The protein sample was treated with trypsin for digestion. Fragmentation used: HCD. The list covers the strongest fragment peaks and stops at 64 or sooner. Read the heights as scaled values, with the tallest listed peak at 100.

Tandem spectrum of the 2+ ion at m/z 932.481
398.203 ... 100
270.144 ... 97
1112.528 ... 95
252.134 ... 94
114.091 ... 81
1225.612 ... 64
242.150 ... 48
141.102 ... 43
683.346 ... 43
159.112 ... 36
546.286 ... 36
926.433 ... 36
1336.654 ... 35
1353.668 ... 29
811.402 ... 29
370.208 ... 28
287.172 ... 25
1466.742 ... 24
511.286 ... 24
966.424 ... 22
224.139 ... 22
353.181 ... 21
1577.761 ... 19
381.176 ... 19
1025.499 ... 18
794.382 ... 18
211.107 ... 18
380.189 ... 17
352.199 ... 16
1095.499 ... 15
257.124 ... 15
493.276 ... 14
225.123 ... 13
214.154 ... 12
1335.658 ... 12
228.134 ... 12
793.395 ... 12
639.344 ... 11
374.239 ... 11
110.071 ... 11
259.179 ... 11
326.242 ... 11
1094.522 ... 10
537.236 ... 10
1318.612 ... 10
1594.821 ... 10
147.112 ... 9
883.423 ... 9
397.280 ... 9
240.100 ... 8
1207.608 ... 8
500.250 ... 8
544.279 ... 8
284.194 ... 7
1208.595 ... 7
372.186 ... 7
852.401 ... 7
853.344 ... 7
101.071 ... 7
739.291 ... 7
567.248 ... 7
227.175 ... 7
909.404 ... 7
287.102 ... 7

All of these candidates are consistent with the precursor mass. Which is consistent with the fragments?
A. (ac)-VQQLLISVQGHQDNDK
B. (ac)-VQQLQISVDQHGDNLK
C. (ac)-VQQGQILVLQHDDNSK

B.

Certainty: secure, 99%
Matched peaks: 398.203 b3, 270.144 b2, 1112.528 y10, 252.134 b2-18, 114.091 a1, 1225.612 y11, 242.150 a2, 683.346 y6, 546.286 y5, 926.433 y8, 1336.654 y12-17, 1353.668 y12, 811.402 y7, 370.208 a3, 1466.742 y13, 511.286 b4, 381.176 b3-17, 1025.499 y9, 794.382 y7-17, 380.189 b3-18, 1095.499 y10-17, 257.124 int QQ, 493.276 b4-18, 1335.658 y12-18, 228.134 int NL, 793.395 y7-18, 639.344 b5, 374.239 y3, 110.071 imm. H, 1094.522 y10-18, 1594.821 y14, 147.112 y1, 1207.608 y11-18, 1208.595 y11-17, 101.071 imm. Q, 909.404 y8-17